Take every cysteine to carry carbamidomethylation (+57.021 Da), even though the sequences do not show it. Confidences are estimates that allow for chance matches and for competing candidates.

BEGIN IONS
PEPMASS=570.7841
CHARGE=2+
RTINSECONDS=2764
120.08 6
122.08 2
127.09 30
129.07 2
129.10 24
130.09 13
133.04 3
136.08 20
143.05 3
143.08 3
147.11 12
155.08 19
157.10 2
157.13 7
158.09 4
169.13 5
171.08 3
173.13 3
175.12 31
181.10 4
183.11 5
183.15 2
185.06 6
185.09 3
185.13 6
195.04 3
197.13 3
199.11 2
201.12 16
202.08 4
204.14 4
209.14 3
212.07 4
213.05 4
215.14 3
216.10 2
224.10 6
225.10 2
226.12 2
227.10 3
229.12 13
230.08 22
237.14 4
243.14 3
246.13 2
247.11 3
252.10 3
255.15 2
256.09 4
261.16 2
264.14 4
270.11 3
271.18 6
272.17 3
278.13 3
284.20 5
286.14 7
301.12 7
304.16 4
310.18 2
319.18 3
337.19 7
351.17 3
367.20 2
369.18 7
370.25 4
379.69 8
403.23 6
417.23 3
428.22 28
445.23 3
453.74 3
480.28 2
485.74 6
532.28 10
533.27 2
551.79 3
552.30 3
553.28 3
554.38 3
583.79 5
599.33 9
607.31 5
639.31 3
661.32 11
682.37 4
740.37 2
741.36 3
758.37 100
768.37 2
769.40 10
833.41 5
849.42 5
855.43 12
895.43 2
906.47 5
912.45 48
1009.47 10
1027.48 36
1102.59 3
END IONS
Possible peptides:
  IDGPPEEVER (confidence 99%)
Modified residues: none; Formula: C48H77N13O19; Calculated monoisotopic mass: 1139.5459 Da; Precursor mass error: +6.8 ppm; Backbone bonds with an ion: 9 of 9; From protein: K Homology domain-containing protein (A0A8R2QUL6); Residues: 405-414; Residues whose order the peaks leave open: none
Marked peaks: int GP-CO at 127.09 | int GP at 155.08 | y1-NH3 at 158.09 | y1 at 175.12 | int PE-CO at 199.11 | a2 at 201.12 | int PE at 227.10 | b2 at 229.12 | int DGP at 270.11 | b3 at 286.14 | y2 at 304.16 | y6 2+ at 379.69 | y3 at 403.23 | y7 2+ at 428.22 | y4 at 532.28 | y5 at 661.32 | y6-H2O at 740.37 | y6 at 758.37 | y7 at 855.43 | y8-NH3 at 895.43 | y8 at 912.45 | y9-H2O at 1009.47 | y9 at 1027.48

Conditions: The sample derives from Bombyx mori. Proteins were cut into peptides with trypsin. Recorded with HCD fragmentation (instrument: Orbitrap Exploris 480).